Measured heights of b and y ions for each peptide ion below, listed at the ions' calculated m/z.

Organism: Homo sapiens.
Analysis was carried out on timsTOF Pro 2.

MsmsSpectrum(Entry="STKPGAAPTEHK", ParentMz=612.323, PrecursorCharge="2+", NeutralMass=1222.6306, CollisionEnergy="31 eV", peak_mz=np.array([542.293,611.315,907.463,613.330,682.352,810.410,471.256]), i=np.array([100,76,60,38,18,14,12]), assignment=["b6","y5","y9","b7","y6","y8","b5"])

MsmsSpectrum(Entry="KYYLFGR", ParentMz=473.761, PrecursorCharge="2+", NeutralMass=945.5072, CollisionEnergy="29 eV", peak_mz=np.array([818.420,492.293,379.209,455.229,655.356]), i=np.array([100,36,26,26,12]), assignment=["y6","y4","y3","b3","y5"])

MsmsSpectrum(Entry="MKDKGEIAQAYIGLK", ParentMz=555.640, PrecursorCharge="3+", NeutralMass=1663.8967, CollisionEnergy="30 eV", peak_mz=np.array([317.218,401.710,618.308,645.874,664.403,689.329,863.499,593.366,1001.508,1105.625,792.461,536.776,430.302,1072.546,767.435,396.734,802.413,375.170,873.450,501.258,703.388,976.583]), i=np.array([100,87,83,73,67,65,65,58,57,47,46,41,25,23,22,20,20,11,11,10,10,10]), assignment=["y3","b7^2","b11^2","y12^2","y6","b6","y8","y5","b9","y10","y7","b10^2","y4","b10","y14^2","y7^2","b7","b3","b8","b9^2","y13^2","y9"])

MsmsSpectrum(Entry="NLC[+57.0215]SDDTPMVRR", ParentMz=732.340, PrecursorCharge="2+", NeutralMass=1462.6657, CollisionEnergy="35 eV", peak_mz=np.array([705.251,658.382,388.165,430.288,331.220,989.483,759.429,475.197,874.456,1289.561,806.299]), i=np.array([100,79,61,61,57,57,56,21,19,19,14]), assignment=["b6","y5","b3","y3","y2","y8","y6","b4","y7","b11","b7"])

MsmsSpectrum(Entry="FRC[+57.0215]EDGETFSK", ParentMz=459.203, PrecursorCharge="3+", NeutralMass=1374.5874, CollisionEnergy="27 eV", peak_mz=np.array([482.261,304.177,381.213,614.767,464.207,354.642,708.277,894.341,234.145,765.298,593.250,668.325,783.352,297.129,611.304]), i=np.array([100,54,54,51,39,39,36,36,36,35,34,34,33,23,8]), assignment=["y4","b2","y3","y10^2","b3","b5^2","b5","b7","y2","b6","b4","y6","y7","b4^2","y5"])

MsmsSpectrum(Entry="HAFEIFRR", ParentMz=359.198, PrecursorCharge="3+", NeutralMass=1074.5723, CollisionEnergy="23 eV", peak_mz=np.array([469.764,360.711,434.245,296.190,485.214,478.288,720.415,356.172,591.373]), i=np.array([100,96,67,33,31,28,14,13,13]), assignment=["y7^2","y5^2","y6^2","y4^2","b4","y3","y5","b3","y4"])

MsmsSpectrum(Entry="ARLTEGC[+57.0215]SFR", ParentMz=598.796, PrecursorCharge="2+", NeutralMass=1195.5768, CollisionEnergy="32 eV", peak_mz=np.array([571.320,628.341,626.271,755.314,788.372,856.362,875.404,442.277,969.446,1022.472]), i=np.array([100,76,70,55,42,41,33,26,25,10]), assignment=["b5","b6","y5","y6","b7","y7","b8","b4","y8","b9"])

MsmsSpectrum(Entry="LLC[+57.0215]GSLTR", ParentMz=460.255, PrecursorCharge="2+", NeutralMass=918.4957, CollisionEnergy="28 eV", peak_mz=np.array([533.304,276.167,476.283,806.419,389.251]), i=np.array([100,50,41,31,7]), assignment=["y5","y2","y4","y7","y3"])

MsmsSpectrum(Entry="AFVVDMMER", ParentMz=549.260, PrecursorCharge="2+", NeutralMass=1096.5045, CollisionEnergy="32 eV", peak_mz=np.array([681.269,780.338,566.242,219.113,879.406,318.181,435.202,1026.475,304.162,532.277]), i=np.array([100,69,68,31,25,20,10,9,8,6]), assignment=["y5","y6","y4","b2","y7","b3","y3","y8","y2","b5"])

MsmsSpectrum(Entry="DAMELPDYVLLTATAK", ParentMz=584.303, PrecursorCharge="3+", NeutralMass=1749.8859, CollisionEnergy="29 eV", peak_mz=np.array([604.366,816.519,491.282,390.235,447.154,717.451,1094.609,935.382,319.198,560.238,1034.450,1191.662]), i=np.array([100,82,65,63,57,52,52,49,46,33,22,11]), assignment=["y6","y8","y5","y4","b4","y7","y10","b8","y3","b5","b9","y11"])

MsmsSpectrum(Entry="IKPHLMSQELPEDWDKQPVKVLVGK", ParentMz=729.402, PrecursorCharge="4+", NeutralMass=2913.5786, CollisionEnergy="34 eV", peak_mz=np.array([869.480,532.781,589.324,820.954,1177.640,476.298,698.919,242.186,515.355,468.260,974.485,1220.151,935.513,1210.752,589.382,637.850,720.423,416.287,839.571,967.630,756.433,548.366,1064.556,990.544,1136.575,303.203,420.289,643.450,605.880,926.022,807.455,742.519,702.371,1038.515,1095.725]), i=np.array([100,76,64,58,53,49,46,44,44,39,38,31,30,29,29,27,27,26,24,24,23,17,17,16,16,15,14,14,12,12,12,7,6,6,6]), assignment=["y15^2","b9^2","b10^2","y14^2","b10","b4","y12^2","b2","y5","b8^2","b16^2","y21^2","b8","y11","b5","b11^2","b6","y4","y8","y9","y13^2","y10^2","b9","y17^2","b19^2","y3","y8^2","y6","y11^2","y16^2","b7","y7","b12^2","b17^2","y10"])

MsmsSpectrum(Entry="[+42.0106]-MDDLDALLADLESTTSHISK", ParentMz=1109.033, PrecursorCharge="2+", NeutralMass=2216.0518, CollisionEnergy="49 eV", peak_mz=np.array([1000.466,1288.638,1102.574,404.112,703.260,632.223,1115.493,517.196,1217.601]), i=np.array([100,100,87,85,83,51,48,18,14]), assignment=["b9","y12","y10","b3","b6","b5","b10","b4","y11"])

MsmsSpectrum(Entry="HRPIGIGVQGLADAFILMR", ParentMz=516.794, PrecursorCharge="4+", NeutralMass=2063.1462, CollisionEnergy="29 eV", peak_mz=np.array([508.293,532.328,306.159,674.410,679.396,366.219,564.835,750.433,865.460,731.431,561.326,657.867,479.783,415.753,419.243,830.500,936.497]), i=np.array([100,97,76,64,56,54,50,47,40,37,36,36,34,33,31,16,14]), assignment=["b10^2","y4","y2","b6","y5","b7^2","b11^2","y6","y7","b7","b5","b13^2","b9^2","b8^2","y3","b8","y8"])

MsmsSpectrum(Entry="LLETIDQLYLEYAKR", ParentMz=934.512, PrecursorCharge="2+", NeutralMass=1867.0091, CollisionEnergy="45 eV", peak_mz=np.array([813.435,374.251,666.357,926.519,942.504,303.214,1411.758,1331.709,1641.848,779.441,537.314,356.218,570.350,685.377,457.266,1298.674,1512.806,1183.647,1055.588]), i=np.array([100,91,91,76,70,66,61,58,58,54,51,34,33,33,32,32,30,25,13]), assignment=["b7","y3","y5","b8","y7","y2","y11","b11","y13","y6","y4","b3","b5","b6","b4","y10","y12","y9","y8"])